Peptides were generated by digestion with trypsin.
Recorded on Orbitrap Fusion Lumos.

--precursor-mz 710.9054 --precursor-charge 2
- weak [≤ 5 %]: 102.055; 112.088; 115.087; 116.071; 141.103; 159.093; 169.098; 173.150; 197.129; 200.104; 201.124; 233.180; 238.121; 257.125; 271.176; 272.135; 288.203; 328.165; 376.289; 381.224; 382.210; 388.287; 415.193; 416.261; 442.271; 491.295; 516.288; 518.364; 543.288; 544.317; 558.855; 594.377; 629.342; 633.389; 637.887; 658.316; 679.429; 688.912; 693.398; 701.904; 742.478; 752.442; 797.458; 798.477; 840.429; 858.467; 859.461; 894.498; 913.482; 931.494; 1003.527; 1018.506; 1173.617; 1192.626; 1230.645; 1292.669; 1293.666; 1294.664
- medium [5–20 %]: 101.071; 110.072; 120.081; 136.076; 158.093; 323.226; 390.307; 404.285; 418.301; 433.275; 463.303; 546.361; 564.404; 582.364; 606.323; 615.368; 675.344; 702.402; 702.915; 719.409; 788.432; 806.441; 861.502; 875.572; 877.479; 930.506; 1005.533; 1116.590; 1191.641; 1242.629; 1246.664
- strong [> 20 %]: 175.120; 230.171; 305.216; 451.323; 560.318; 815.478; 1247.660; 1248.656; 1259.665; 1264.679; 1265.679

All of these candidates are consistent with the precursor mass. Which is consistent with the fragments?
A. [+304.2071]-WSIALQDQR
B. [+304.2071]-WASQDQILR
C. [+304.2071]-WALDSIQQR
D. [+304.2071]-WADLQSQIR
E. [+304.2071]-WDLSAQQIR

Option: E; peptide: [+304.2071]-WDLSAQQIR. For the b and y ions, the match counts are 4 for A, 6 for B, 7 for C, 8 for D and 15 for E.

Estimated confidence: 90%
Assignments: 101.071: Imm-Q; 112.088: Imm-R-NH3; 158.093: y1-NH3; 159.093: Imm-W; 175.120: y1; 271.176: y2-NH3; 288.203: y2; 305.216: cleaved tag; 328.165: int(AQQ); 415.193: int(SAQQ); 416.261: y3; 463.303: a1; 491.295: b1; 544.317: y4; 606.323: b2; 615.368: y5; 701.904: p-H2O^2; 702.402: y6; 719.409: b3; 788.432: b4-H2O; 797.458: y7-H2O; 806.441: b4; 815.478: y7; 859.461: b5-H2O; 877.479: b5; 913.482: y8-NH3; 930.506: y8; 1005.533: b6; 1116.590: b7-NH3; 1246.664: b8